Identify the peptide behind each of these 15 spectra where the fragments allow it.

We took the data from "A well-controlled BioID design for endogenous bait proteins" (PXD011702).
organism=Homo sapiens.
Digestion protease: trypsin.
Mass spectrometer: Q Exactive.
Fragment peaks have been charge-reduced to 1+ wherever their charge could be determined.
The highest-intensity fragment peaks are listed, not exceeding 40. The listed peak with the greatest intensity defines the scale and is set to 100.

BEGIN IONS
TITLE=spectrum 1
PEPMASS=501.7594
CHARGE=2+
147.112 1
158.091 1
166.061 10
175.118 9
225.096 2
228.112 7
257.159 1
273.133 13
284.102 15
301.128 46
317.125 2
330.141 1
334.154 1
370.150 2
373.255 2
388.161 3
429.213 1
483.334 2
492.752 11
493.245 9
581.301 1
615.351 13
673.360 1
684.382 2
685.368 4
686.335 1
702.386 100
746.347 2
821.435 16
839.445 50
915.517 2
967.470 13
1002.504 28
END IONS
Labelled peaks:
702.386: y6
839.445: y7
301.128: b2
1002.504: precursor
821.435: y7-H2O
615.351: y5
273.133: a2
492.752: precursor-H2O^2
175.118: y1
493.245: precursor-NH3^2
388.161: b3
684.382: y6-H2O
225.096: internal-HS
370.150: b3-H2O
373.255: y3
330.141: internal-SNQ
257.159: y2-NH3
158.091: y1-NH3
Putative IDs: {"YHSNQVVR": 0.99}
Elemental formula: C43H67N15O13 | Precursor error: -0.0 ppm | Protein: Acetyl-CoA carboxylase 1 (ACACA, Q13085) | Protein positions: 1139-1146 | Precursor neutral mass: 1001.504 Da | Peptide ends: one end was not made by the enzyme | Residues whose order the peaks leave open: N4-Q5

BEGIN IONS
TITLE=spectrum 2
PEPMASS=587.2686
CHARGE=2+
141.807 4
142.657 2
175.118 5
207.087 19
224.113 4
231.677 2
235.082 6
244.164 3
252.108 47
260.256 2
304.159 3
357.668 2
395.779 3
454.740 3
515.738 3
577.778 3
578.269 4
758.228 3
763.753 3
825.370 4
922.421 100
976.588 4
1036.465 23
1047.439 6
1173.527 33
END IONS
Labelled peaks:
922.421: y7
252.108: b2
1173.527: precursor
1036.465: y8
235.082: b2-NH3
175.118: y1
578.269: b5
825.370: y6
224.113: a2
304.159: y2
Putative IDs: {"HNPTQYEER": 0.99}
Elemental formula: C49H72N16O18 | Precursor error: +1.4 ppm | Protein: Integrin-linked kinase-associated serine/threonine phosphatase 2C (ILKAP, Q9H0C8) | Protein positions: 260-268 | Precursor neutral mass: 1172.523 Da | Peptide ends: one end was not made by the enzyme | Residues whose order the peaks leave open: T4-Q5, Y6-E7

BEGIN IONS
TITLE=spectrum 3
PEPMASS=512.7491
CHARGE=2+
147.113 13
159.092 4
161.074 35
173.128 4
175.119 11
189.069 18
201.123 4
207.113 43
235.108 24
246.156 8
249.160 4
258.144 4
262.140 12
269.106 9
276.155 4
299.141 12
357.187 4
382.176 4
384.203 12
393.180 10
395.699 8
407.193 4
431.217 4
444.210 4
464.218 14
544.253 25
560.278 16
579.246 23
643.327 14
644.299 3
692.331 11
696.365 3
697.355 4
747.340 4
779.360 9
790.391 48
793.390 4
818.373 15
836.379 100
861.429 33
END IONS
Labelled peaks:
790.391: y6
207.113: a2
861.429: y7
544.253: y4
235.108: b2
643.327: y5
147.113: y1
384.203: internal-FVH
395.699: y6^2
431.217: y7^2
258.144: y2-H2O
407.193: y3
382.176: b3
276.155: y2
Putative IDs: {"YAFVHMEK": 0.99}
Elemental formula: C48H69N11O12S | Precursor error: -1.1 ppm | Protein: RNA-binding protein 14 (RBM14, Q96PK6) | Protein positions: 114-121 | Precursor neutral mass: 1023.484 Da | Peptide ends: one end was not made by the enzyme | Residues whose order the peaks leave open: none

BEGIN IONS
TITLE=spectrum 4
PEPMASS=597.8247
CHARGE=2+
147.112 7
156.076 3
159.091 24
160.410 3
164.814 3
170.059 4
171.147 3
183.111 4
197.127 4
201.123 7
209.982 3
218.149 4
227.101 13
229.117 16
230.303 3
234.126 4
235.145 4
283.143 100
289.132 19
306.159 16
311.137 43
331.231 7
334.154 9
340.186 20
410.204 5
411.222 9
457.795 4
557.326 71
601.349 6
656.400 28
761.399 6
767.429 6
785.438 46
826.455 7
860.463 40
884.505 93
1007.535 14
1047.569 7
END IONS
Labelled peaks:
283.143: a2
884.505: y8
557.326: y5
785.438: y7
311.137: b2
656.400: y6
340.186: internal-PEL
229.117: internal-VE
227.101: internal-PE
411.222: internal-PELA
331.231: y3
201.123: y2-NH3
1047.569: y9
147.112: y1
767.429: y7-H2O
410.204: b3
218.149: y2
197.127: internal-VP
Putative IDs: {"FYVEVPELAK": 0.99}
Elemental formula: C58H87N11O16 | Precursor error: +1.4 ppm | Protein: Probable ATP-dependent RNA helicase DDX46 (DDX46, Q7L014) | Protein positions: 335-344 | Precursor neutral mass: 1193.635 Da | Peptide ends: one end was not made by the enzyme | Residues whose order the peaks leave open: P6-E7

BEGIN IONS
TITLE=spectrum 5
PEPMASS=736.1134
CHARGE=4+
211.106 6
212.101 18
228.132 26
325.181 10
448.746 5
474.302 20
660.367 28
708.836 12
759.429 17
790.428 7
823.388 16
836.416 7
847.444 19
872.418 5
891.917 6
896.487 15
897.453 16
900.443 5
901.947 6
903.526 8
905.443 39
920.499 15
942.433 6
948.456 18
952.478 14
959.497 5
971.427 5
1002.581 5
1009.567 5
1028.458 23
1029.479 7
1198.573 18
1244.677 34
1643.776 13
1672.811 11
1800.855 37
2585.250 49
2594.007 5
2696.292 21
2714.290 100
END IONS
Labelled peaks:
2714.290: y23
905.443: y23^3
1800.855: y15
660.367: y6
228.132: b2
1028.458: b9
2696.292: y23-H2O
474.302: y4
948.456: y16-H2O^2
1198.573: b11
759.429: y7
823.388: b21^3
897.453: b8
896.487: y8
211.106: b2-NH3
891.917: y15-H2O^2
872.418: y14^2
1009.567: y9
448.746: y8^2
Putative IDs: {"VQAERPDTMLGVVC[Glutathione]GALHVADVSLR": 0.35}
Precursor neutral mass: 2940.424 Da

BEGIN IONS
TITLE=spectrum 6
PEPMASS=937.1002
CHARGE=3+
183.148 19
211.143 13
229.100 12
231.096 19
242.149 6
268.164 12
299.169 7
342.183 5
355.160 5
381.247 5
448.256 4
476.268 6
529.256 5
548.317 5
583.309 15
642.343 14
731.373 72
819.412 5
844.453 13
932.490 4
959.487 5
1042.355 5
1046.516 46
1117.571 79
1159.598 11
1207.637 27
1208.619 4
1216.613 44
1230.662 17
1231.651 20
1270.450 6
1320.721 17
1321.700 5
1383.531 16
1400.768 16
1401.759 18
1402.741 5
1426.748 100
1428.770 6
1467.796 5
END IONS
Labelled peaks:
1426.748: y14
731.373: y7
1046.516: y10
1216.613: y12
183.148: internal-LP-CO
1383.531: b9
583.309: internal-PIGLSD
844.453: y8
211.143: internal-LP
229.100: internal-PM
268.164: internal-PIG
1159.598: y11
1270.450: b8
381.247: internal-LPIG
1042.355: b6
342.183: internal-PML
959.487: y9
355.160: internal-PGEA
448.256: y4
Putative IDs: {"VYC[Glutathione]ENQPMLPIGLSDIPGEAMVK": 0.35}
Precursor neutral mass: 2808.279 Da

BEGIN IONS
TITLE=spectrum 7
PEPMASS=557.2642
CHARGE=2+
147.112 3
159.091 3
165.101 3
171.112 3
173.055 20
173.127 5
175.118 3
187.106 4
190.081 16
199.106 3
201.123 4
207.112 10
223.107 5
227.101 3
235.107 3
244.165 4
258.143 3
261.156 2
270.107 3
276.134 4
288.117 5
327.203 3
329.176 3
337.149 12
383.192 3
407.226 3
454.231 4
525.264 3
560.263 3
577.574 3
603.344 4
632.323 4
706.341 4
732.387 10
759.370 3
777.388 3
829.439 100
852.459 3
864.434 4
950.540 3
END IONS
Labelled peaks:
173.055: y2-NH3
190.081: y2
337.149: y3
207.112: a2
288.117: internal-SEA
276.134: internal-AFG
706.341: b7
759.370: b8-H2O
777.388: b8
327.203: internal-ALAA
235.107: b2
270.107: internal-SEA-H2O
Putative IDs: {"AYSEALAAFGN": 0.70}
Precursor neutral mass: 1112.514 Da

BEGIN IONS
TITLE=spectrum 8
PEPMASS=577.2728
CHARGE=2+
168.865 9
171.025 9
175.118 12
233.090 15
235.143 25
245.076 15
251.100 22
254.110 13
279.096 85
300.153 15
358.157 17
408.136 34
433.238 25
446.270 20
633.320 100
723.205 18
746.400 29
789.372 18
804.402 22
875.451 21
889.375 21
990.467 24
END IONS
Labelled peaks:
633.320: y6
279.096: b2
408.136: b3
746.400: y7
433.238: y4
990.467: y9
251.100: a2
358.157: internal-DEL
245.076: internal-DE
Putative IDs: {"YDELAETQGK": 0.99}
Elemental formula: C49H76N12O20 | Precursor error: +1.0 ppm | Protein: Lysine-specific histone demethylase 1A (KDM1A, O60341) | Protein positions: 494-503 | Precursor neutral mass: 1152.531 Da | Peptide ends: one end was not made by the enzyme | Residues whose order the peaks leave open: A5-E6, T7-K10

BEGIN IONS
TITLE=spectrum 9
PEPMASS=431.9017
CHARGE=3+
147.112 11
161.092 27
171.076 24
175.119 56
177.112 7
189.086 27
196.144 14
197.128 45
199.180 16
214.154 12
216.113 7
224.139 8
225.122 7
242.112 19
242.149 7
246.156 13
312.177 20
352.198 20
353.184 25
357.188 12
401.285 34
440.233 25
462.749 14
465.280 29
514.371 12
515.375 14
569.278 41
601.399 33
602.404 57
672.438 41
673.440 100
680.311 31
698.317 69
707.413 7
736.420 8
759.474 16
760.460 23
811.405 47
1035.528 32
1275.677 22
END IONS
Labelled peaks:
698.317: y5
175.119: y1
811.405: y6
569.278: y4
1035.528: y8-NH3
680.311: y5-H2O
465.280: b4-H2O
440.233: y3
353.184: b3-NH3
312.177: y2
352.198: b3-H2O
462.749: y7^2
214.154: a2
224.139: b2-H2O
225.122: b2-NH3
242.149: b2
707.413: b6-H2O
Putative IDs: {"QLQLLEEQHR": 0.99}
Elemental formula: C55H92N18O18 | Precursor error: -0.3 ppm | Protein: Plectin (PLEC, Q15149) | Protein positions: 2734-2743 | Precursor neutral mass: 1292.683 Da | Peptide ends: one end was not made by the enzyme | Residues whose order the peaks leave open: Q1-L2

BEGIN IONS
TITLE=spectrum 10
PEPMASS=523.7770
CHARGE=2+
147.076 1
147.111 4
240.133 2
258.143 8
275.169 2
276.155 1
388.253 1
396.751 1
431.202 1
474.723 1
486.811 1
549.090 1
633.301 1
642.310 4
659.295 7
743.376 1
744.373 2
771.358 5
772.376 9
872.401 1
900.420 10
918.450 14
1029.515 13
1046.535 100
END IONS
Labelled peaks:
1046.535: precursor
918.450: y8
772.376: b7
258.143: y2-NH3
659.295: b6
147.111: y1
275.169: y2
388.253: y3
Putative IDs: {"KGQSEEIQK": 0.80, "KNDAETLQK": 0.05}
More than one peptide fits the precursor and some of the fragments.
Precursor neutral mass: 1045.539 Da

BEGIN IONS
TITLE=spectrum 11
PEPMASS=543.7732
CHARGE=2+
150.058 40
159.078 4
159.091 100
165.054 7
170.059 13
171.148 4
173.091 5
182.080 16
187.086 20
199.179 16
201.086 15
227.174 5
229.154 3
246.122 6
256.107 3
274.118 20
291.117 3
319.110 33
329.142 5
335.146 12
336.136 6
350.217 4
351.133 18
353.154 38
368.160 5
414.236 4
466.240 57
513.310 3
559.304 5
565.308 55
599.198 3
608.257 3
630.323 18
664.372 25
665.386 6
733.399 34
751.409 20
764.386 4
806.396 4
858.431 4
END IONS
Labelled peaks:
159.091: immonium W
466.240: b4
565.308: b5
150.058: y1
353.154: b3
733.399: b7-H2O
664.372: b6
274.118: internal-SW
751.409: b7
335.146: b3-H2O
336.136: y2
246.122: internal-SW-CO
350.217: internal-HIV
256.107: internal-SW-H2O
Putative IDs: {"NTHIVVSWM": 0.99}
Elemental formula: C49H75N13O13S | Precursor error: -0.9 ppm | Protein: ADP/ATP translocase 3 (SLC25A6, P12236) | Protein positions: 207-215 | Precursor neutral mass: 1085.532 Da | Peptide ends: one end was not made by the enzyme | Residues whose order the peaks leave open: N1-H3

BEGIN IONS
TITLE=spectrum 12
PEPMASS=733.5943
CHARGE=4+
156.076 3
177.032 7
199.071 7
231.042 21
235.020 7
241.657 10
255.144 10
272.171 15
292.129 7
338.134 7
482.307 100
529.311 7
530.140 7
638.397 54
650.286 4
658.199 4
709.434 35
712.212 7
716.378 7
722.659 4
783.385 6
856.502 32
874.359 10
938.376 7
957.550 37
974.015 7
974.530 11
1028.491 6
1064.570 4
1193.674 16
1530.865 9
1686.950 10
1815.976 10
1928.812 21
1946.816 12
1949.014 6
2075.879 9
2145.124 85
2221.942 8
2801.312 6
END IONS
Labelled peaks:
482.307: y4
2145.124: y20
638.397: y6
957.550: y9
709.434: y7
856.502: y8
1193.674: y11
272.171: y2
241.657: y4^2
1686.950: y16
1815.976: y17
255.144: y2-NH3
974.015: y18^2
292.129: internal-YQ
938.376: b14^2
Putative IDs: {"C[Glutathione]SYQPTMEGVHTVHVTFAGVPIPR": 0.85}
Elemental formula: C127H195N35O39S3 | Precursor error: -1.1 ppm | Protein: Filamin-A (FLNA, P21333) | Protein positions: 444-467 | Precursor neutral mass: 2930.348 Da | Residues whose order the peaks leave open: C1-Q4, P5-T6, G9-V13, G19-V20, P21-I22, P23-R24

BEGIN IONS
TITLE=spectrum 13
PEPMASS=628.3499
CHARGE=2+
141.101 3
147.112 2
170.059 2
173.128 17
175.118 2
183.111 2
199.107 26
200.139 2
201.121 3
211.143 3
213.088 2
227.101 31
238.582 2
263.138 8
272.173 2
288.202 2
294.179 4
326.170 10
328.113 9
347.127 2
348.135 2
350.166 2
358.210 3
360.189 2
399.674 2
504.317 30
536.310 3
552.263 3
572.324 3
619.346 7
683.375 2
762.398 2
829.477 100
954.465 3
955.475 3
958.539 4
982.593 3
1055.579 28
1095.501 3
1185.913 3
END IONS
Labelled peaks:
829.477: y7
227.101: internal-PE
504.317: y4
1055.579: y9
199.107: internal-PE-CO
173.128: a2
326.170: internal-PID
619.346: y5
294.179: y2
958.539: y8
201.121: b2
211.143: internal-IP
552.263: internal-PEPID
358.210: y6-NH3^2
536.310: internal-PIDPL
683.375: internal-PIDPLF
147.112: y1
183.111: b2-H2O
213.088: internal-DP
Putative IDs: {"SIPEPIDPLFK": 0.99}
Elemental formula: C60H94N12O17 | Precursor error: -0.6 ppm | Precursor neutral mass: 1254.685 Da | Peptide ends: one end was not made by the enzyme | Residues whose order the peaks leave open: S1-I2, P5-I6, P8-L9

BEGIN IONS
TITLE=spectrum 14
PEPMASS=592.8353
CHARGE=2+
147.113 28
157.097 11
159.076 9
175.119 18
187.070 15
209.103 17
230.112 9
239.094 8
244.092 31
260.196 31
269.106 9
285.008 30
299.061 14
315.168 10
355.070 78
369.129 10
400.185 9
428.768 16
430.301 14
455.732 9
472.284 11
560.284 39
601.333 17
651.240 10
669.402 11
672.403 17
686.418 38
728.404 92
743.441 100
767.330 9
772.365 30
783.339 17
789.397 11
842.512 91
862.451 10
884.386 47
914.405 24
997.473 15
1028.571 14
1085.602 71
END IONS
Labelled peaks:
842.512: y8
1085.602: y11
686.418: y6
260.196: y2
244.092: internal-GGE
147.113: y1
430.301: y4
1028.571: y10
157.097: b2
400.185: b5
Putative IDs: {"VGGEGVQQGLLK": 0.99}
Elemental formula: C51H89N15O17 | Precursor error: -0.0 ppm | Protein: ATP-dependent clpX-like chaperone, mitochondrial (CLPX, O76031) | Protein positions: 375-386 | Precursor neutral mass: 1183.656 Da | Peptide ends: one end was not made by the enzyme | Residues whose order the peaks leave open: G3-E4, G9-L10

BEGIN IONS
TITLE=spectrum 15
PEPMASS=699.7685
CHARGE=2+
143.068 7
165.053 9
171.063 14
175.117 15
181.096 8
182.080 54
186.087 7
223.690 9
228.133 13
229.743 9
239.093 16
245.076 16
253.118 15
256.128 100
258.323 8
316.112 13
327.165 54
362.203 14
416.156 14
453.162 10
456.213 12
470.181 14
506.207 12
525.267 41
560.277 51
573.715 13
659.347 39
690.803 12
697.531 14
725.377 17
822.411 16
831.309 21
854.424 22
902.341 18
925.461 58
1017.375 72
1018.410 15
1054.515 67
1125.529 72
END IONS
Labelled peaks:
1017.375: b9
182.080: y1
831.309: b7
902.341: b8
253.118: y2
416.156: b7^2
470.181: b4
573.715: b10^2
316.112: internal-ADE
Putative IDs: {"NSMHVDM[Oxidation]ADEAY": 0.95}
Elemental formula: C56H83N15O23S2 | Precursor error: -0.2 ppm | Protein: Methylcrotonoyl-CoA carboxylase subunit alpha, mitochondrial (MCCC1, Q96RQ3) | Protein positions: 85-96 | Precursor neutral mass: 1397.522 Da | Peptide ends: one end was not made by the enzyme | Residues whose order the peaks leave open: N1-H4, V5-M7